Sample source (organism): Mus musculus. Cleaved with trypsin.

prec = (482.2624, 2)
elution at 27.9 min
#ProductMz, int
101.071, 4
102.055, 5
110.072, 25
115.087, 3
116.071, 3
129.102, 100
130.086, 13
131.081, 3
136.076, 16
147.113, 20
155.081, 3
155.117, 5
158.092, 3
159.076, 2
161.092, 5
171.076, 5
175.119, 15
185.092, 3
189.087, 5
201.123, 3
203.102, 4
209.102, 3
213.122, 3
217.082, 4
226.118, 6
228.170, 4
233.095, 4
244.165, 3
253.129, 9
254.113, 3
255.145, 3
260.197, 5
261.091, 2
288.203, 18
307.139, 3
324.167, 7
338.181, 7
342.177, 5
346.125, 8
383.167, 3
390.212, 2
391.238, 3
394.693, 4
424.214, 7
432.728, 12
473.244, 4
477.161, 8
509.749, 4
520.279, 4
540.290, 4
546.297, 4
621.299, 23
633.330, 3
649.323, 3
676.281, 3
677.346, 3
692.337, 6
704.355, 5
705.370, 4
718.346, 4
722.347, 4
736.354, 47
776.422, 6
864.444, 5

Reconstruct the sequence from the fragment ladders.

The precursor ion at m/z 482.2624 carries charge 2+, so its neutral mass is 962.510 Da.

y fragments, read from the C-terminus, starting with one water and one proton (19.018):
y1 147.113: +128.095 = K
y2 260.197: +113.084 = L/I
y3 391.238: +131.041 = M
y4 520.279: +129.041 = E
y5 649.323: +129.044 = E
y6 736.354: +87.031 = S
y7 864.444: +128.090 = K
From the final y ion to the whole peptide (MH+): 99.07 = V

Match = VKSEEMIK, mass (calc.) = 962.511 Da. The ladders do not distinguish L from I.

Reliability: 99%
Explained peaks: 102.06 = Imm-E; 129.10 = y1-H2O; 130.09 = y1-NH3; 147.11 = y1; 228.17 = b2; 260.20 = y2; 346.13 = internal SEE; 391.24 = y3; 424.21 = y7-NH3(2+); 432.73 = y7(2+); 477.16 = internal SEEM; 520.28 = y4; 649.32 = y5; 718.35 = y6-H2O; 736.35 = y6; 864.44 = y7